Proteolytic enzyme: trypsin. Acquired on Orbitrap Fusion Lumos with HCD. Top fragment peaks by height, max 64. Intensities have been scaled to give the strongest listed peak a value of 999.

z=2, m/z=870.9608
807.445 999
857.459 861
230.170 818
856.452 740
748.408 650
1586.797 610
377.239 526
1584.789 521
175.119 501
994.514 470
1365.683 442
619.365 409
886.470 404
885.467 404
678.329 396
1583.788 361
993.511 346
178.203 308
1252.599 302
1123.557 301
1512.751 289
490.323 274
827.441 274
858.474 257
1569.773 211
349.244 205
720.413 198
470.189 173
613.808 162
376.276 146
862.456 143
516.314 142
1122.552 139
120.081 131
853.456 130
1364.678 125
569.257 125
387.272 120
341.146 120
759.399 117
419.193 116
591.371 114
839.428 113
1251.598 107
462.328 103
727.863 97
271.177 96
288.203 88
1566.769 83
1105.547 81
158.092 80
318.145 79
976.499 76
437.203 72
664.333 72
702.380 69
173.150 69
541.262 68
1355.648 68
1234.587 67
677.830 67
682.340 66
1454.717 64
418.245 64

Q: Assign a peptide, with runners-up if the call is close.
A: [+229.1629]-FLEEHPGGEEVLR
Confidence: secure
Close rivals: none

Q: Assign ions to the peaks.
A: immonium F at 120.081, y1-NH3+ at 158.092, y1+ at 175.119, whole tag at 230.170, y2-NH3+ at 271.177, y2+ at 288.203, int PGGE at 341.146, a1+ at 349.244, b1+ at 377.239, y3+ at 387.272, a2+ at 462.328, int PGGEE at 470.189, b2+ at 490.323, y4+ at 516.314, int PGGEEV at 569.257, a3+ at 591.371, b3+ at 619.365, b10++ at 677.830, y6+ at 702.380, a4+ at 720.413, b4+ at 748.408, y7+ at 759.399, y8-NH3+ at 839.428, y8+ at 856.452, b5+ at 885.467, b5+ isotope at 886.470, y9+ at 993.511, y10+ at 1122.552, y11+ at 1251.598, y12+ at 1364.678

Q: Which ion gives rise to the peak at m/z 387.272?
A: The signal at m/z 387.272 is annotated y3+: the last 3 residues (VLR), charge 1+.

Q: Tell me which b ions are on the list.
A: b1, b2, b3, b4, b5 and b10.